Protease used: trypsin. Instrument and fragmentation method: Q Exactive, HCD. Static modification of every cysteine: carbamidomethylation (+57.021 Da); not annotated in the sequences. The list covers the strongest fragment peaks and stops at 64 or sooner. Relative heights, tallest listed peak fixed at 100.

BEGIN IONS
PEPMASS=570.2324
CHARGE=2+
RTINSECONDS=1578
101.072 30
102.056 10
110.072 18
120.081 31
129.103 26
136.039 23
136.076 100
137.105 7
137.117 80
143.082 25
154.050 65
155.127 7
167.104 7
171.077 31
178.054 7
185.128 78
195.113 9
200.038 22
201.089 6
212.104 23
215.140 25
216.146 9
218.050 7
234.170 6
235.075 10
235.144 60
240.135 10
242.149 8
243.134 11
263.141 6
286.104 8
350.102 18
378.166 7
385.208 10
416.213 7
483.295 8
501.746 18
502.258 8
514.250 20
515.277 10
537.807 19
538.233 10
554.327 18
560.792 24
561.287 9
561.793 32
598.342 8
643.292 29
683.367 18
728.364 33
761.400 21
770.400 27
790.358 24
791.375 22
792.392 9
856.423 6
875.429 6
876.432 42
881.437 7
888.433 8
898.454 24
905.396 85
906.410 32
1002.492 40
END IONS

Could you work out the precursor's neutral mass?
1138.450 Da, calculated as (m/z − 1.00728) × 2.

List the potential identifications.
SM(ox)DFEEAER(+10)
Certainty: near certain

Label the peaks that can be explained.
102.056 (E immonium) | 120.081 (F immonium) | 171.077 (b2-CH4SO) | 185.128 (y1) | 235.075 (b2) | 286.104 (b3-CH4SO) | 350.102 (b3) | 385.208 (y3) | 514.250 (y4) | 538.233 (parent-CH4SO²⁺) | 643.292 (y5) | 790.358 (y6) | 905.396 (y7)

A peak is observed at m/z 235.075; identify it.
The peak at m/z 235.075 is the ion b2, which here means the first 2 residues (SM), charge 1+.

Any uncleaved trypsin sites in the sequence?
No, none.

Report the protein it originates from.
Thioredoxin-like protein 1 (TXNL1, O43396, Homo sapiens), residues 203 to 211.

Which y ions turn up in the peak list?
y1, y3, y4, y5, y6 and y7.